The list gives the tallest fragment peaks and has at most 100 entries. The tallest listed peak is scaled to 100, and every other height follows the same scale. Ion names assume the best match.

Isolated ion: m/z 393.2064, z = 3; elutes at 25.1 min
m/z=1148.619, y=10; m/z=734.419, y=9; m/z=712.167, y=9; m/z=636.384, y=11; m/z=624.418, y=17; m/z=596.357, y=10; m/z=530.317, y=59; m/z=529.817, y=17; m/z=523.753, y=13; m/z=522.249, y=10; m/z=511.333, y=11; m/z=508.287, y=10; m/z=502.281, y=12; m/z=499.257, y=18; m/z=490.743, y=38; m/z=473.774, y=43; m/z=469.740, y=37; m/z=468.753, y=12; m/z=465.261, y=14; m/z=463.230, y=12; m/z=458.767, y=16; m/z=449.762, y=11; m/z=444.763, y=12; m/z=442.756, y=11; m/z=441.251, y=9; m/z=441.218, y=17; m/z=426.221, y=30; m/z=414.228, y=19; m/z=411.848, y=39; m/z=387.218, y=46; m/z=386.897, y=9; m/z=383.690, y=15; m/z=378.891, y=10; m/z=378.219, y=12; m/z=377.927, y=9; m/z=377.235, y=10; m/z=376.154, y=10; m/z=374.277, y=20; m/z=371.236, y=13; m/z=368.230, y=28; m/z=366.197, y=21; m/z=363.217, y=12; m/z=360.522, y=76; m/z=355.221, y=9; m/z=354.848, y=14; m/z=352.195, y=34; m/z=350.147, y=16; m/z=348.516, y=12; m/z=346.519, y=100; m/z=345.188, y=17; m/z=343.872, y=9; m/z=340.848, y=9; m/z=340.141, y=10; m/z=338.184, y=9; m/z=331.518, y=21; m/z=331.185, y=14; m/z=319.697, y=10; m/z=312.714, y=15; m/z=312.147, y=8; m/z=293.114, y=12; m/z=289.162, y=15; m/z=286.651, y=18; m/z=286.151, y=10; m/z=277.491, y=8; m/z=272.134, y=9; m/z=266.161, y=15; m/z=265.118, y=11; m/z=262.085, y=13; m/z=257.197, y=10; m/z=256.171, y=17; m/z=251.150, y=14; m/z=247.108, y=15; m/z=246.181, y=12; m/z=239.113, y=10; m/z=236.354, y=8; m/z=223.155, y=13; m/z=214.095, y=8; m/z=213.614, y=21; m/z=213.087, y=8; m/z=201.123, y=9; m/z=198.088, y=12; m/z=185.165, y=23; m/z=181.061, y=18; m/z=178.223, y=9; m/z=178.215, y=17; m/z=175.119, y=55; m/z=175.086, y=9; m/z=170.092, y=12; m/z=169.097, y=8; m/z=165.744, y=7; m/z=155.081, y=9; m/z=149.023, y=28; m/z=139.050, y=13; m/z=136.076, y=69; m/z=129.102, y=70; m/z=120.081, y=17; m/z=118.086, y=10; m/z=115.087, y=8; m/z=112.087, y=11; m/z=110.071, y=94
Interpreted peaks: y1 (118.09); y2 (246.18); y3 (374.28); y4 (511.33); y4^2 (256.17); y5 (624.42); y5^2 (312.71); y6^2 (377.24); y7^2 (458.77); b2 (262.09); y6-H2O^2 (368.23); y7-H2O^2 (449.76); b2-CH4SO (198.09); b8-NH3^2 (522.25); immonium H (110.07); immonium Y (136.08)
Match: NM[Oxidation]YELHKKV, probability 0.99
Formula: C52H84N14O15S
Mass error: +1.1 ppm
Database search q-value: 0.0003
Protein match: Eukaryotic translation initiation factor 3 subunit F (EIF3F, O00303)
Organism: Homo sapiens
Observed mass: 1176.597 Da

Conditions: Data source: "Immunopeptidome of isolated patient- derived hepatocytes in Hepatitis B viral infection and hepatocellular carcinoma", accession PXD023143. The sample was prepared from Homo sapiens. Sample conditions: extract: HLA-I bound peptides (immunoprecipitation). Measurement was carried out with no protease digestion. Setup: Orbitrap Fusion Lumos, HCD.